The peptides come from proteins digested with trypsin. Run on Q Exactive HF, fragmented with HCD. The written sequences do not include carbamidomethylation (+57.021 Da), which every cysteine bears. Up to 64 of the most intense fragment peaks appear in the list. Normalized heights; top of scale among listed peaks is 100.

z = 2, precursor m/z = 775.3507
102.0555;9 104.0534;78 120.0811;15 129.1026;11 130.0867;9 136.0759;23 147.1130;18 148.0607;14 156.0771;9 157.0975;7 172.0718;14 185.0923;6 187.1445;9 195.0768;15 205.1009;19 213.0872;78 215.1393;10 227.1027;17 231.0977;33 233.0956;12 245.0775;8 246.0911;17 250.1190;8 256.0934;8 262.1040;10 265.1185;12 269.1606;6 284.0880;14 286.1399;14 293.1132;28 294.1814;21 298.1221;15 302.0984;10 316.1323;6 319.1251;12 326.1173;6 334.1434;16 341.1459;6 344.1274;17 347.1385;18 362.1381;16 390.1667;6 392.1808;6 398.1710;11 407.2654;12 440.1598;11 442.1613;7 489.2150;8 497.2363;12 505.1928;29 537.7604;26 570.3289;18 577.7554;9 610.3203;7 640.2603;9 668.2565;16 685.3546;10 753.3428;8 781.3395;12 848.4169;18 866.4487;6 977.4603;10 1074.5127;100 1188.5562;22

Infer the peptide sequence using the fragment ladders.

In neutral form, the 2+ precursor at m/z 775.3507 has a mass of 1548.687 Da.

y series, read from the C-terminus, beginning at water plus a proton (19.018):
y1 147.1130: +128.0952 = K
y2 294.1814: +147.0684 = F
y3 407.2654: +113.0840 = L/I
y4 570.3289: +163.0635 = Y
y5 685.3546: +115.0257 = D
y6 848.4169: +163.0623 = Y
y7 977.4603: +129.0434 = E
y8 1074.5127: +97.0524 = P
y9 1188.5562: +114.0435 = N
The last y ion falls 361.14 short of MH+, which corresponds to an unresolved gap

b-ion ladder, read starting at the N-terminus, from a single proton (1.007):
b2 231.0977: +230.0904 = a gap consistent with E + T, or M + V
b3 362.1381: +131.0404 = M

Result: [230.0904]MNPEYDYLFK, incomplete where a mass is shown. Any L could be I.

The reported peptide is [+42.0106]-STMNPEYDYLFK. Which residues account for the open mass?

Gap 230.0904 -> [+42.0106]-ST (230.090)
Peptide mass: 1548.681 Da (calculated).

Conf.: 99%
Marked peaks: 147.1130 y1, 294.1814 y2, 407.2654 y3, 570.3289 y4, 685.3546 y5, 848.4169 y6, 977.4603 y7, 1074.5127 y8, 537.7604 y8++, 1188.5562 y9, 231.0977 b2, 362.1381 b3, 129.1026 y1-H2O, 130.0867 y1-NH3, 213.0872 b2-H2O, 344.1274 b3-H2O, 102.0555 a1, 334.1434 a3, 205.1009 int. TM-CO, 227.1027 int. PE, 233.0956 int. TM, 246.0911 int. MN, 265.1185 int. EY-CO, 293.1132 int. EY, 341.1459 int. NPE, 347.1385 int. TMN, 390.1667 int. PEY, 392.1808 int. DYL, 442.1613 int. YDY, 505.1928 int. PEYD, 668.2565 int. PEYDY, 781.3395 int. PEYDYL, 104.0534 immonium M, 120.0811 immonium F, 136.0759 immonium Y